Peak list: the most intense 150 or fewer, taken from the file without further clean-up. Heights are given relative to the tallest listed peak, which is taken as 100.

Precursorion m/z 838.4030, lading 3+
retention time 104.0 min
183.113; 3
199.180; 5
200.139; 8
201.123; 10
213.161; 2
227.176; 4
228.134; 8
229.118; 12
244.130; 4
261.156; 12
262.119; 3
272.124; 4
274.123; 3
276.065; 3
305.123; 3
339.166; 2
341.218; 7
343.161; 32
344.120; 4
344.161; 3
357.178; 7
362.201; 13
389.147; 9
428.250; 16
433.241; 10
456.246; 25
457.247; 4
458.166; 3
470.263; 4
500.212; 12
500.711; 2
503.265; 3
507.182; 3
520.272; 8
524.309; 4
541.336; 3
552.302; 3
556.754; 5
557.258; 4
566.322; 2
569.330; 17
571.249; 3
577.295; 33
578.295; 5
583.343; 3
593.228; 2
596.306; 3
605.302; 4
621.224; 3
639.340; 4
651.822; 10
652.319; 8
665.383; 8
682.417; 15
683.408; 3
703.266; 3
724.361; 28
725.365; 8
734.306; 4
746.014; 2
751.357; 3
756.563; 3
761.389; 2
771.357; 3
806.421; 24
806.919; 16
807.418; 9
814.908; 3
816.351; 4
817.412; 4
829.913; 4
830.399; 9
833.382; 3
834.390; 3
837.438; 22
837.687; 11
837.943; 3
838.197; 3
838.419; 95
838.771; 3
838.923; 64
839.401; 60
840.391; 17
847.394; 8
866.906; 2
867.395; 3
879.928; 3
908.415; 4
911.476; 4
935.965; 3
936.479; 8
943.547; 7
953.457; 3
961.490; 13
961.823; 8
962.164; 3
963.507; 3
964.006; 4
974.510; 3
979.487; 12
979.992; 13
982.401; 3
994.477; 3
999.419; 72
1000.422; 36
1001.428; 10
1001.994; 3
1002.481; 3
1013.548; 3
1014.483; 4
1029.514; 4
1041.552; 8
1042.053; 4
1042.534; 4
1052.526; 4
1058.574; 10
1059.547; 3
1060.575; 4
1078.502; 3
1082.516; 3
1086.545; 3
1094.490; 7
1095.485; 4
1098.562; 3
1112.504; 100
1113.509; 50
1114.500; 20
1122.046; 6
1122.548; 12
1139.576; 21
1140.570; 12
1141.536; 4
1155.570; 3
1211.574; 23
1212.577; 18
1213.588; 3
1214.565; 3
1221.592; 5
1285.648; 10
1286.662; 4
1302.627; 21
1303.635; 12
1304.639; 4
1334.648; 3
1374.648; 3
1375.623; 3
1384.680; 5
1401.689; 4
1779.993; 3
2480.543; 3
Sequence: VENILLNDGGNYVLC(cam)DFGSATNK (prob. 0.99)
PTMs: carbamidomethylation on C15; Chemical formula: C108H169N29O38S; Mass error: -1.3 ppm; Matched intensity: 53%; Backbone bonds with an ion: 16 of 22; Observed mass: 2512.187 Da; Order not shown by the fragments: V1-E2, N7-D8, G9-N11, C15-D16, N22-K23
Fragment matches: 1112.504 y10; 999.419 y9; 1113.509 y10 M+1; 1000.422 y9 M+1; 577.295 y6; 343.161 b3; 724.361 y7; 456.246 b4; 1211.574 y11; 1302.627 b12; 1139.576 b11; 1212.577 y11 M+1; 569.330 b5; 428.250 a4; 682.417 b6; 362.201 y3; 500.212 y9++; 1303.635 b12 M+1; 1140.570 b11 M+1; 1122.548 b11-NH3; 229.118 b2; 261.156 y2; 433.241 y4; 1001.428 y9 M+2; 201.123 a2; 389.147 int LC(cam)D; 200.139 int NI-CO; 520.272 y5; 725.365 y7 M+1; 228.134 int NI; 665.383 b6-NH3; 357.178 int ENI; 1094.490 y10-H2O; 341.218 int NIL; 578.295 y6 M+1; 556.754 y10++; 199.180 int IL-CO; 1384.680 b13-NH3; 1304.639 b12 M+2; 1095.485 y10-H2O M+1; 557.258 y10++ M+1; 911.476 b8; 244.130 y2-NH3; 457.247 b4 M+1; 227.176 int IL; 470.263 int ENIL; 1401.689 b13; 344.120 int NDGG; 276.065 int C(cam)D; 274.123 int LC(cam); 1374.648 y12; 1213.588 y11 M+2; 552.302 b5-NH3; 982.401 y9-NH3; 541.336 a5; 213.161 int VL; 339.166 int ENI-H2O; 500.711 y9++ M+1

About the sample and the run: Organism of origin: Homo sapiens. Sample details: strain: U2OS; treatment: hydroxyurea; time: 24 h; extract: His10-SUMO-2 conjugate purification (denaturing). Digest: trypsin. Fragmentation was carried out by HCD.